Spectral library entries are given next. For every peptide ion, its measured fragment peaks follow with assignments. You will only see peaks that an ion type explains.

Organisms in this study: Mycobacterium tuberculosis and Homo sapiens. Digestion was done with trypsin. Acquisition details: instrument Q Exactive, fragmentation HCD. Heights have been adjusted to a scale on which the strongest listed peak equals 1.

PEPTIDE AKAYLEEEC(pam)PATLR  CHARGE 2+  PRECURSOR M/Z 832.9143
'175.118','0.517' y1
'200.139','0.419' b2
'253.165','0.251' b3-18
'271.176','0.194' b3
'557.338','0.258' y5
'731.387','0.178' y6
'860.421','0.260' y7
'989.462','0.625' y8
'1118.522','1.000' y9
'1231.581','0.591' y10
'1394.656','0.528' y11
'1465.680','0.721' y12
Estimated confidence: 90%